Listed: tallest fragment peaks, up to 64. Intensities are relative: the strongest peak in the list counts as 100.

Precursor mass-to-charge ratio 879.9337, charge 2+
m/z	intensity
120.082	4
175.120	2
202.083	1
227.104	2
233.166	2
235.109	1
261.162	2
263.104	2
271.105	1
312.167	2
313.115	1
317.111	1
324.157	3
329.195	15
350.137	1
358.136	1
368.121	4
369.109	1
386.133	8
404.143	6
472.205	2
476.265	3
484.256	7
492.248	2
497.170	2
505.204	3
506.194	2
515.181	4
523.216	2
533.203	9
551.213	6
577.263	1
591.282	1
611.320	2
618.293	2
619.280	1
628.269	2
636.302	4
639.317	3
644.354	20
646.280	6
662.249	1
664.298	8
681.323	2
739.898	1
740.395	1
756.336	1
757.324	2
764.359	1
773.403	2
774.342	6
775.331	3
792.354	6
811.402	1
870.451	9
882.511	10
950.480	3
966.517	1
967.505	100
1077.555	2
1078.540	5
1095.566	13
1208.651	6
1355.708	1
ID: SGGSDFLQPPQ(+0.98)PAFPGR
Match confidence: 0.99
Elemental formula: C79H115N21O25; Calculated mass: 1757.8373 Da; Precursor error: +8.8 ppm; Intensity explained: 84%; From protein: Coiled-coil domain-containing protein 117 (CCDC117, Q8IWD4); Location: 14-30; Protein's organism: Homo sapiens; Residues the ladder does not order: S1-G3, S4-D5, P12-A13, P15-G16
Interpreted peaks: {"120.082": "immonium F", "175.120": "y1", "202.083": "b3", "227.104": "int PQ(+0.98)", "233.166": "int FL-28", "235.109": "int DF-28", "261.162": "int FL", "263.104": "int DF", "271.105": "b4-18", "312.167": "y3-17", "317.111": "int GGSD", "324.157": "int PPQ(+0.98)", "329.195": "y3", "350.137": "int SDF", "386.133": "b5-18", "404.143": "b5", "476.265": "y4", "484.256": "y9^2", "492.248": "int PPQ(+0.98)PA", "523.216": "a6", "533.203": "b6-18", "551.213": "b6", "636.302": "a7", "639.317": "int PPQ(+0.98)PAF", "644.354": "y6", "646.280": "b7-18", "664.298": "b7", "764.359": "a8", "773.403": "y7", "774.342": "b8-18", "775.331": "b8-17", "792.354": "b8", "870.451": "y8", "950.480": "y9-17", "967.505": "y9", "1078.540": "y10-17", "1095.566": "y10", "1208.651": "y11", "1355.708": "y12"}

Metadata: The sample analysed here came from Homo sapiens. Dissociation method: HCD.